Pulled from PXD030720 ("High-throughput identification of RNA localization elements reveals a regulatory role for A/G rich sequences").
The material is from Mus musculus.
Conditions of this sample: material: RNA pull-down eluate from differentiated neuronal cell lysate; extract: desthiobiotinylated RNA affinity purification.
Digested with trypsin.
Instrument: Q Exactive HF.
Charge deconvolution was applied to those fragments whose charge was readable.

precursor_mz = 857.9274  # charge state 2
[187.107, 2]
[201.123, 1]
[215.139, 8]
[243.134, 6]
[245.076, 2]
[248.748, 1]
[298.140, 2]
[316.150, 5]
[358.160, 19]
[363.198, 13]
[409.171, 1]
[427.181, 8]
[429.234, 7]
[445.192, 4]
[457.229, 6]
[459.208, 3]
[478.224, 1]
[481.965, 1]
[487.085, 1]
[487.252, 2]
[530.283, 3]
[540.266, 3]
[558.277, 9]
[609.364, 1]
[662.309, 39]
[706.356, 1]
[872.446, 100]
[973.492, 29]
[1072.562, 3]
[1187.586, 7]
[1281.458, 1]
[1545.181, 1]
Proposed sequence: ELEGEALTTQPSSPQK 0.60
Neutral mass: 1713.840 Da
Peaks accounted for: 215.139 [a2] | 243.134 [b2] | 487.252 [y9++] | 872.446 [y8] | 973.492 [y9]